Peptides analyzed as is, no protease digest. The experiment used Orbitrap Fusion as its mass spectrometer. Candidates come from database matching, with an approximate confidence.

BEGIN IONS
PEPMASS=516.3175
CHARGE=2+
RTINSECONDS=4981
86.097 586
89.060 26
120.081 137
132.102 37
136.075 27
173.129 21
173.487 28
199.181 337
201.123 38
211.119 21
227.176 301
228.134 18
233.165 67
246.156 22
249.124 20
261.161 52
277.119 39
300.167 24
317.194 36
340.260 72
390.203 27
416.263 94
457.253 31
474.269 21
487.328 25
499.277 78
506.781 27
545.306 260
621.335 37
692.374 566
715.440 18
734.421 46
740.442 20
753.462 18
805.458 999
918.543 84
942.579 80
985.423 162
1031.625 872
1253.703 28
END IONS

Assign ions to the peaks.
imm. L/I (86.097); imm. F (120.081); a(2) (199.181); b(2) (227.176); LF-CO internal (233.165); y(2) (246.156); FE-CO internal (249.124); LF internal (261.161); FE internal (277.119); y(3)-NH3 (300.167); y(3) (317.194); b(3) (340.260); LFE internal (390.203); y(4) (416.263); b(4) (487.328); y(5) (545.306); y(6) (692.374); b(6) (715.440); y(7) (805.458); y(8) (918.543); b(8) (942.579); p (1031.625)

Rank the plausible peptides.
{"LLLFEVARA": "99%"}

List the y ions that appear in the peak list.
y2, y3, y4, y5, y6, y7 and y8.

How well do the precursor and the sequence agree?
Calculation gives m/z 516.3160, hence an error of +2.8 ppm.

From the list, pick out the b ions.
b2, b3, b4, b6 and b8.

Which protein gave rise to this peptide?
Amphoterin-induced protein 1 (AMIGO1, Q86WK6), residues 19 to 27.